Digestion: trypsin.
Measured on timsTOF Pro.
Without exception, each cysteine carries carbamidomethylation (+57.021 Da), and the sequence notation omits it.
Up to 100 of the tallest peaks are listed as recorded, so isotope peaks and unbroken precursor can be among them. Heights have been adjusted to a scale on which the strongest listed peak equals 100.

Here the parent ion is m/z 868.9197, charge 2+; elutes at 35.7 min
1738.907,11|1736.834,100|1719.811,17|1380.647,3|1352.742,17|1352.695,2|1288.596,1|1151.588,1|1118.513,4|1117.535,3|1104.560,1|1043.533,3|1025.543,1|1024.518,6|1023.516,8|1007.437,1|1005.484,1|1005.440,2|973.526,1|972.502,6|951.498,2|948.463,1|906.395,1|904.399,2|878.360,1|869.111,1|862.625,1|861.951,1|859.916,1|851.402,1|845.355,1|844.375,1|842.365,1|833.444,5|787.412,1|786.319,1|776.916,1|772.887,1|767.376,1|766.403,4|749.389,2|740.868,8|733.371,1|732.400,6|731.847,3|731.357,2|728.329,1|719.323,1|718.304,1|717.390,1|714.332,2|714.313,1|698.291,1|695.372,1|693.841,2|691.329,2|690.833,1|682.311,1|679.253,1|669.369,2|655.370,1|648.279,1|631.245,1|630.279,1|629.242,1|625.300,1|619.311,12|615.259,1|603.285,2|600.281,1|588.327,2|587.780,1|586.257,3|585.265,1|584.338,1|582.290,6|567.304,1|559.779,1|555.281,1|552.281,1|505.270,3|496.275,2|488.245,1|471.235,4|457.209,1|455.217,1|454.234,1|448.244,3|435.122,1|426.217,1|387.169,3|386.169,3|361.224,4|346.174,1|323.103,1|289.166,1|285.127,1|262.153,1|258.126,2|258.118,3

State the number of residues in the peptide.
15 residues in total.

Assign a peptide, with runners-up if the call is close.
WAVNDQW(kyn)TLNGSVSR
Estimated probability: 0.90

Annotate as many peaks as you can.
258.13 = b2, 262.15 = y2, 361.22 = y3, 448.24 = y4, 471.24 = b4, 488.25 = y5-NH3, 505.27 = y5, 586.26 = b5, 619.31 = y6, 625.30 = y11-NH3(2+), 682.31 = y12-NH3(2+), 690.83 = y12(2+), 714.31 = b6, 731.36 = y13-H2O(2+), 731.85 = y13-NH3(2+), 732.40 = y7, 767.38 = y14-NH3(2+), 833.44 = y8, 859.92 = precursor-H2O(2+), 904.40 = b7, 1005.44 = b8, 1023.52 = y9, 1024.52 = y9 iso1, 1118.51 = b9, 1151.59 = y10, 1380.65 = y12, 1736.83 = precursor

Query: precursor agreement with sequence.
m/z calculated: 868.9212. Resulting error: -1.7 ppm.

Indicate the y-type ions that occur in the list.
y2, y3, y4, y5, y6, y7, y8, y9, y10 and y12.

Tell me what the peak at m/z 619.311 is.
The ion y6 accounts for m/z 619.311: the last 6 residues (NGSVSR), charge 1+.

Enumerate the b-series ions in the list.
b2, b4, b5, b6, b7, b8 and b9.